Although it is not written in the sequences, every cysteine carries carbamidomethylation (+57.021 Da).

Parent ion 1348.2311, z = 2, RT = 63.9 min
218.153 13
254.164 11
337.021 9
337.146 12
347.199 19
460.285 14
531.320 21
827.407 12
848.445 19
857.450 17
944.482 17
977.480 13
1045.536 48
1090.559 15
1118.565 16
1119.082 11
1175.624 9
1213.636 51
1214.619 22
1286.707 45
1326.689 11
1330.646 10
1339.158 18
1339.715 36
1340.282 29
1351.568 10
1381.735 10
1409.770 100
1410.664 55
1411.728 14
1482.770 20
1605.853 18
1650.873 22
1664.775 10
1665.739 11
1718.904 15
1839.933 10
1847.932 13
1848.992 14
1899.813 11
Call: RPSTSQTVSTPAPVPVIESTEAIEAK
Confidence: 0.99
Also possible: none
Mods: none
Monoisotopic mass: 2694.4076 Da
Bond coverage: 13 of 25
Protein: Nucleoprotein TPR (TPR, P12270)
Location: 644-669
Precursor neutral mass: 2694.448 Da
Order not shown by the fragments: R1-P2, S3-V8, P11-A12, P13-V14, P15-V16, S19-E21, A25-K26
Assignments: y2+ (218.153); b2+ (254.164); y3+ (347.199); y4+ (460.285); y5+ (531.320); y8+ (848.445); b8+ (857.450); b9+ (944.482); y9+ (977.480); b10+ (1045.536); y10+ (1090.559); b22++ (1118.565); y22-NH3++ (1119.082); b12+ (1213.636); y12+ (1286.707); parent-NH3++ (1339.715); b14+ (1409.770); b16+ (1605.853); y16+ (1650.873)

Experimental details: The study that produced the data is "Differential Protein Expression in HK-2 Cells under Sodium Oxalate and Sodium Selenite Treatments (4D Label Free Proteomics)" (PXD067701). In terms of species, the sample is from Homo sapiens. Experimental condition: strain: HK-2; material: cells. The sample was digested using trypsin. Acquisition details: instrument Q Exactive, fragmentation HCD.